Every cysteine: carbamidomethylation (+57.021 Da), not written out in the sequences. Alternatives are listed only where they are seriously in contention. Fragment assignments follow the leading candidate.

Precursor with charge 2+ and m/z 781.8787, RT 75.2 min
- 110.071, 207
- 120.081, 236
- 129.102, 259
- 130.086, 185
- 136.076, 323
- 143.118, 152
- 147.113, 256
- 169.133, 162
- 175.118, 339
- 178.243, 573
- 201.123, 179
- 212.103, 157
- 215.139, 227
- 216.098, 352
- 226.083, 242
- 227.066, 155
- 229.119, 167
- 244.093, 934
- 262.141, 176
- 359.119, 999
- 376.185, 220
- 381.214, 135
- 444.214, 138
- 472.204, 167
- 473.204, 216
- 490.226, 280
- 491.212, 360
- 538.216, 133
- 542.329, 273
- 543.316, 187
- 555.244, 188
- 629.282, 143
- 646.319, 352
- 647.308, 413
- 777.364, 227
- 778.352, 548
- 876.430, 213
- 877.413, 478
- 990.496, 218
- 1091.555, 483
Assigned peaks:
m/z 147.113: y1 +K
m/z 262.141: y2 +D
m/z 376.185: y3 +N
m/z 491.212: y4 +N[+0.9840]
m/z 647.308: y6 +GV
m/z 778.352: y7 +M
m/z 877.413: y8 +V
m/z 990.496: y9 +I
m/z 1091.555: y10 +T
m/z 244.093: b2 +NE
m/z 359.119: b3 +D
m/z 472.204: b4 +I
m/z 129.102: y1-18
m/z 130.086: y1-17
m/z 473.204: y4-18
m/z 629.282: y6-18
m/z 226.083: b2-18
m/z 227.066: b2-17
m/z 555.244: b5-18
m/z 216.098: a2
m/z 444.214: a4
m/z 201.123: internal DI-28
m/z 215.139: internal IT
m/z 229.119: internal DI
Leading candidate: NEDITIVMGVN[+0.9840]NDK, probability 70% / NEDITIVMGVNN[+0.9840]DK, probability 10% / anything else, probability 20%
Localization is not certain.
Observed mass: 1561.743 Da

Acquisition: Sampled organism(s): Moorella thermoacetica ATCC 39073. Conditions of this sample: strain: ATCC 39073. The proteins underwent trypsin digestion. Recorded with HCD fragmentation (instrument: Orbitrap Fusion Lumos).